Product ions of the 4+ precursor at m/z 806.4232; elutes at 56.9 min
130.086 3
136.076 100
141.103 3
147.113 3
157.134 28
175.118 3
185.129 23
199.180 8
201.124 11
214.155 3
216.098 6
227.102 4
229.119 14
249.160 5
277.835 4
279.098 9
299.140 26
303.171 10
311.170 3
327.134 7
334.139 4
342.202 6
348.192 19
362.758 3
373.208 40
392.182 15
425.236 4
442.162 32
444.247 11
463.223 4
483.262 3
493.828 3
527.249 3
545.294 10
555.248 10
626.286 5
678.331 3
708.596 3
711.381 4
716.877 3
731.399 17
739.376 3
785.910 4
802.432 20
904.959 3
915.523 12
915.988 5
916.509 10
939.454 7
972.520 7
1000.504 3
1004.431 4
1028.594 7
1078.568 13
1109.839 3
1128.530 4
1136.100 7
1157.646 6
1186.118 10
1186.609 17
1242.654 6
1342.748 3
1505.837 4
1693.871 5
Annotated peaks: 136.076 Y immonium | 373.208 y3 | 442.162 int. YYD | 157.134 a2 | 299.140 int. YY-CO | 185.129 b2 | 802.432 y8 | 348.192 b3 | 731.399 y7 | 392.182 int. YDL | 229.119 int. DL | 1078.568 y19^2 | 915.523 y9 | 444.247 y4 | 201.124 int. VT | 1186.118 y21^2 | 545.294 y5 | 555.248 int. LYYD | 279.098 int. YD | 972.520 y17^2 | 327.134 int. YY | 1028.594 y10 | 1157.646 y11 | 1242.654 y22^2 | 216.098 int. TN | 342.202 int. DLI | 915.988 y16^2 | 626.286 b5 | 227.102 int. PE | 1505.837 y13 | 130.086 y1-NH3 | 147.113 y1 | 1342.748 y12 | 739.376 b6
Peptide: ALYYDLITNPDIHSTYK(cam)ELLASVTAPEK (80%) / ALYYDLITNPDIH(cam)STYKELLASVTAPEK (5%)
These differ only in where the modification sits.
Protein match: Pigment epithelium-derived factor (Serpinf1, P97298) | Organism: Mus musculus | Observed mass: 3221.664 Da

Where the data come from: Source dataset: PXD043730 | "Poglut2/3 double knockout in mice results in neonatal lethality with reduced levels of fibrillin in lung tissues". The origin of the sample is Mus musculus. Peptides were produced with trypsin as the protease. Spectra from Q Exactive, fragmentation method HCD.